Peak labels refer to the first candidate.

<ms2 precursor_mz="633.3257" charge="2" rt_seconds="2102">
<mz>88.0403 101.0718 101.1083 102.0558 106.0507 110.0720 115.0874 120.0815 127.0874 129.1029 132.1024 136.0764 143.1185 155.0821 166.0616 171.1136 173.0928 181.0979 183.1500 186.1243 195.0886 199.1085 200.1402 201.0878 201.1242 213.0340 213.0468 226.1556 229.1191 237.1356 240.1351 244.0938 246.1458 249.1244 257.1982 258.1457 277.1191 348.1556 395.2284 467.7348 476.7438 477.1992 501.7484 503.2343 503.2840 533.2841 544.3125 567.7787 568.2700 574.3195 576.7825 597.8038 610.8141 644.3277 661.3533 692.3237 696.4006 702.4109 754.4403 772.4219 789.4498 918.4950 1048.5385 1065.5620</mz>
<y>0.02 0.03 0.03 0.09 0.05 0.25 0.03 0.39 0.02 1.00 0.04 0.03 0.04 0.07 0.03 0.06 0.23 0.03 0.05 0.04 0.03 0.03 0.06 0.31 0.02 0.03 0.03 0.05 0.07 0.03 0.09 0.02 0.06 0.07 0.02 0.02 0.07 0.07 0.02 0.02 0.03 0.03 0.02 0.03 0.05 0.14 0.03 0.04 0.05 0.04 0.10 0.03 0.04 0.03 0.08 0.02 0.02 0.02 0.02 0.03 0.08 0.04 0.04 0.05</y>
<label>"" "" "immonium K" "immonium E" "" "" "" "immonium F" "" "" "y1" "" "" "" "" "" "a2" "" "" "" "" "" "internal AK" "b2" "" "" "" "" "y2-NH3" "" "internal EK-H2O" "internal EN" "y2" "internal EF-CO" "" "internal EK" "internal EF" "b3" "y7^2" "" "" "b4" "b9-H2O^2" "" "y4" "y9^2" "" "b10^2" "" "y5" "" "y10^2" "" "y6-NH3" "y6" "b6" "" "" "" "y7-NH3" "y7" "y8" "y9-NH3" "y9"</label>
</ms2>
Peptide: AEFEKSAKENL
Posterior probability: 99%
Mods: none
Calculated mass: 1264.6299 Da
Precursor error: +5.5 ppm
Cleavages seen: 9 of 10
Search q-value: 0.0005
Precursor neutral mass: 1264.637 Da
Order not fixed by the main ion series: K8-E9

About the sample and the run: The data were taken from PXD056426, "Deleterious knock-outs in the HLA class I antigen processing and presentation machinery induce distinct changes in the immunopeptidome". Derived from Homo sapiens. Recorded for this sample: strain: HAP1; material: cultured cells; extract: HLA class I immunopeptides (W6/32 immunoprecipitation). These are peptides measured without any protease digest. Spectra were acquired by HCD fragmentation; the instrument was Q Exactive HF.